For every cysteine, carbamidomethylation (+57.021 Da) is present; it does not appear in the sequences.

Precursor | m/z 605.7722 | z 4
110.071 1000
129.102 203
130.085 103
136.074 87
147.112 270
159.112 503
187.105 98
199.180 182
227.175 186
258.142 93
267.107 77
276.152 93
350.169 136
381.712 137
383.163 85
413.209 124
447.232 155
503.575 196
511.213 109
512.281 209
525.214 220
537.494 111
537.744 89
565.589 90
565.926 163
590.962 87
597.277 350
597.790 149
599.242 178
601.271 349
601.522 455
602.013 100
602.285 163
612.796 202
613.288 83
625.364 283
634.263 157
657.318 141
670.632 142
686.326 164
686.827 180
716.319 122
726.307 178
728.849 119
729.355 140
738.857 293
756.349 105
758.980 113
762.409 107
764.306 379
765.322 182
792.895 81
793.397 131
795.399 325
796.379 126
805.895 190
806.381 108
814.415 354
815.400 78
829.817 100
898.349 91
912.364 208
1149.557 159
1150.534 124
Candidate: GSEHSLDGEHFAMEMHIVHEK (prob. 99%)
Mass error: -3.6 ppm
Share of listed intensity explained: 59%
Cleavages seen: 14 of 20
Stretches of unproven order: G1-E3, S5-D7, G8-E9, M13-E14
Assignments:
110.071,immonium H
129.102,y1-H2O
130.085,y1-NH3
147.112,y1
258.142,y2-H2O
267.107,int EH
276.152,y2
381.712,y6 2+
383.163,b8-H2O 2+
413.209,y3
447.232,y7 2+
503.575,y12 3+
512.281,y4
525.214,b10 2+
537.494,y18 4+
537.744,y18 4+ M+1
565.589,y14 3+
565.926,y14 3+ M+1
599.242,b16 3+
601.271,precursor-H2O 4+
601.522,precursor-NH3 4+
612.796,y10 2+
625.364,y5
634.263,b12 2+
670.632,y17 3+
686.326,y11 2+
686.827,y11 2+ M+1
716.319,y18 3+
726.307,b7
762.409,y6
764.306,b14 2+
765.322,b8-H2O
829.817,b15 2+
898.349,b16 2+
912.364,b9

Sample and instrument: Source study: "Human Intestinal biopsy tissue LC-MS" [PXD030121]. The sample was obtained from Homo sapiens. Recorded for this sample: material: colon biopsy tissue; clinical group: severe ulcerative colitis; treatment: none (no infliximab history). Enzyme used for proteolysis: trypsin. Spectra were recorded on Orbitrap Exploris 480 using HCD fragmentation.